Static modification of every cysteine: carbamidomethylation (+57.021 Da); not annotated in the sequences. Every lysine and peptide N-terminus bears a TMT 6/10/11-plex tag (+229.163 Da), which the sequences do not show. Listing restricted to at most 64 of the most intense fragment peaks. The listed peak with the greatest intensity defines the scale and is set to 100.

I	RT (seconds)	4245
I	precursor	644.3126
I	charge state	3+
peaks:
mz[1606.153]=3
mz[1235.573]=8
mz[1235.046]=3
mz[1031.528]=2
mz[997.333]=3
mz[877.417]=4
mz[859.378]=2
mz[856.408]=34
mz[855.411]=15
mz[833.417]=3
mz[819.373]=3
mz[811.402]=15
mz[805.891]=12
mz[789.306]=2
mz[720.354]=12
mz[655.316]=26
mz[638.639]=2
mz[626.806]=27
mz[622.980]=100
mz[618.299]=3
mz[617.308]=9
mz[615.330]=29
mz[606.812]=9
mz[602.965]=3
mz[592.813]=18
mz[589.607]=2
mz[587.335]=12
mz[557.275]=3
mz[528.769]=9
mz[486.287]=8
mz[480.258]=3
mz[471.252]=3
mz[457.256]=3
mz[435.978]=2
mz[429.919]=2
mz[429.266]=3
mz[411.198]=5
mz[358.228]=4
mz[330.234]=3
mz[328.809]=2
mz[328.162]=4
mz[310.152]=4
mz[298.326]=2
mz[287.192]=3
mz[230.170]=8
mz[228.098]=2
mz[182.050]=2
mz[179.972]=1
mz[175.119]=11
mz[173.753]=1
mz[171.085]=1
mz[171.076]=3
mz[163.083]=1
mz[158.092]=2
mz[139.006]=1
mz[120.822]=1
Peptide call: GAAGEP(ox)GRDGVP(ox)GGP(ox)GM(ox)R, probability 70%
Measured neutral mass: 1929.916 Da
Annotated peaks: y1-17 158.092 | y1 175.119 | internal-P(ox)GG 228.098 | tag ion 230.170 | b1 287.192 | a2 330.234 | b2 358.228 | b3 429.266 | b8^2 471.252 | b4 486.287 | b9^2 528.769 | b10^2 557.275 | a5 587.335 | b11^2 606.812 | b5 615.330 | precursor-64^3 622.980 | precursor-17^3 638.639 | y7-64 655.316 | b14^2 720.354 | y9-64 811.402

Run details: The sample derives from Homo sapiens. The digestion used trypsin. The fragmentation method was HCD, and the measurements were made on Q Exactive.